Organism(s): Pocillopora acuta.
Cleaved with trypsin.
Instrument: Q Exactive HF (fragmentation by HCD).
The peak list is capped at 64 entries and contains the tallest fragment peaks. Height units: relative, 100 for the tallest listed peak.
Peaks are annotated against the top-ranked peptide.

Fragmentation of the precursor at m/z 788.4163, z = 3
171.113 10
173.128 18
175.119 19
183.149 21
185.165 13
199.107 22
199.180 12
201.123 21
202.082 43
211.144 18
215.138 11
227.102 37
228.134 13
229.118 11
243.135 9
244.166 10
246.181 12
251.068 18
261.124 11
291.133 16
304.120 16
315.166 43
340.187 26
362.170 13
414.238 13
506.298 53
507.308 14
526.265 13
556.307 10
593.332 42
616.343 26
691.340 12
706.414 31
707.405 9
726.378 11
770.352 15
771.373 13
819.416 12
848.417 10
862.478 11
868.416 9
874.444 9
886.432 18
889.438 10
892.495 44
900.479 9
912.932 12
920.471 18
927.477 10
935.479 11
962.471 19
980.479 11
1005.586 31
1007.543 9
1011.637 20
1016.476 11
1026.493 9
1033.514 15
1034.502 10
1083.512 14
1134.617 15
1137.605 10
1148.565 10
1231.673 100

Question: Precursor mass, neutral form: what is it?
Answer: Multiplying (m/z − 1.00728) by 3 gives a neutral mass of 2362.227 Da.

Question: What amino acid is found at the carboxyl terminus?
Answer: That is lysine (K).

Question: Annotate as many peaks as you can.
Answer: 1231.673 [y10] | 506.298 [y4] | 892.495 [y7] | 202.082 [b2] | 315.166 [b3] | 593.332 [y5] | 227.102 [internal PE] | 706.414 [y6] | 1005.586 [y8] | 340.187 [internal PEL] | 616.343 [y10²⁺] | 199.107 [internal PE-CO] | 201.123 [internal LS] | 886.432 [b10] | 173.128 [internal LS-CO] | 1134.617 [y9] | 1033.514 [b11] | 228.134 [internal NL] | 414.238 [b4] | 526.265 [internal PELW] | 246.181 [y2] | 215.138 [internal EL-CO] | 261.124 [internal PY] | 1016.476 [b11-NH3] | 556.307 [b6] | 171.113 [internal VA] | 243.135 [internal EL] | 868.416 [b10-H2O]

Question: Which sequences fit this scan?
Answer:
#1 SNLVAAGSEGFVPELWLSPYVK (high)

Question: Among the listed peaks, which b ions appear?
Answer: b2, b3, b4, b6, b10 and b11.